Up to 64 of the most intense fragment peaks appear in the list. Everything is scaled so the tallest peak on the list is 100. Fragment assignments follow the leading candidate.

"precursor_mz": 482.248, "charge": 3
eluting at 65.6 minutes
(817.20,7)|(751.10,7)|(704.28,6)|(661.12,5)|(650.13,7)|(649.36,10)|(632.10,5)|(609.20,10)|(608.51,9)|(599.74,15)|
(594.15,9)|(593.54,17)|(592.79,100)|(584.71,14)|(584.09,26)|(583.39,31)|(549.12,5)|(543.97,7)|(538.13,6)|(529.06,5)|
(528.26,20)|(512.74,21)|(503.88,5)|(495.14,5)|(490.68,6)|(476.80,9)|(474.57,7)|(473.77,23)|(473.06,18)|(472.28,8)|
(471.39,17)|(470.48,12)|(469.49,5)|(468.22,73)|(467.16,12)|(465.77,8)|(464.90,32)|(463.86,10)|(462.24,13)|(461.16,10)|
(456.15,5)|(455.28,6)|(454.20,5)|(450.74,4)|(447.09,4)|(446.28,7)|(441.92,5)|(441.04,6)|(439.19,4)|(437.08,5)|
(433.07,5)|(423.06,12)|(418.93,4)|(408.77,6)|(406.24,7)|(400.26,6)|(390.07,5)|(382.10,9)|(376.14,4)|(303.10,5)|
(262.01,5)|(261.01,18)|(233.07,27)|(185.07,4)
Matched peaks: [(609.20, "y5"), (528.26, "y8(2+) +LM[Oxidation]W"), (592.79, "y9(2+) +E"), (649.36, "y10(2+) +L"), (261.01, "b2 +FL"), (390.07, "b3 +E"), (467.16, "b7(2+)"), (583.39, "b9-H2O(2+)"), (233.07, "a2")]
Proposed peptides:
1) FLELM[Oxidation]WPHLDK (prob. 0.99)
Calculated monoisotopic mass: 1443.7221 Da
Intensity explained: 30%
Bond coverage: 5 of 10
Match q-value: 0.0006
Observed mass: 1443.722 Da
Order not shown by the fragments: L4-W6, H8-K11

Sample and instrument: The proteins were cleaved with trypsin. Dissociation method: CID. Fragment masses are of low resolution, good to about 0.5 m/z.